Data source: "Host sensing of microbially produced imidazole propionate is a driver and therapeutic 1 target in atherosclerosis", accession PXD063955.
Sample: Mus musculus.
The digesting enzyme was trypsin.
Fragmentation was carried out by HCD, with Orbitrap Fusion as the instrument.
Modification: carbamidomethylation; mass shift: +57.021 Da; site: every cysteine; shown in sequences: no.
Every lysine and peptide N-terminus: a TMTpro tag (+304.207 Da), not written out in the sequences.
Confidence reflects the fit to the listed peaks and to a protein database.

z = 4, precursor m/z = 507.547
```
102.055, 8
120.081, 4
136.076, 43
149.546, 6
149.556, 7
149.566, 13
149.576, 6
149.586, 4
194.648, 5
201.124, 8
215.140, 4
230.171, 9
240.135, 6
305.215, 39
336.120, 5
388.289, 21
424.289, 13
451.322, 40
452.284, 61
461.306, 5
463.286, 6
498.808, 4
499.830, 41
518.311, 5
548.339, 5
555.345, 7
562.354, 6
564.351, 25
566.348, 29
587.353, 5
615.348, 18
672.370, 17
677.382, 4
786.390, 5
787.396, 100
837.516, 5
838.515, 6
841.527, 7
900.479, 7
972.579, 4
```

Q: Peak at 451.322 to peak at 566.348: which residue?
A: Here the gap is 115.026, a match for aspartate (D) with its residue mass of 115.027.

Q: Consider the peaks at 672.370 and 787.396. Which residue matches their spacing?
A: The distance between the peaks is 115.026, which fits the residue mass of aspartate (D), 115.027.

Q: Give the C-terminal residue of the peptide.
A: That is lysine (K).

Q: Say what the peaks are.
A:
ion	m/z
y1 +K	451.322
y2 +D	566.348
y3++ +K	499.830
y4++ +E	564.351
b1 +F	452.284
b2 +Y	615.348
b3 +G	672.370
b4 +D	787.396
b5 +L	900.479
y2-H2O	548.339
y4-H2O++	555.345
a1	424.289
a2	587.353
int(YGD)	336.120
int(EK)	562.354
int(EKD)	677.382
immonium E	102.055
immonium F	120.081
immonium Y	136.076
intact tag	305.215

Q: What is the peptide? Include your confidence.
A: FYGDLEKDK
Confidence: 99%

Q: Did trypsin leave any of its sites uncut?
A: Yes, 1: after K7.

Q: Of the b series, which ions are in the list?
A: b1, b2, b3, b4 and b5.

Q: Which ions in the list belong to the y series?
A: y1, y2, y3 and y4.

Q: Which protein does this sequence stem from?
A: Calreticulin (Calr, P14211), residues 56 to 64.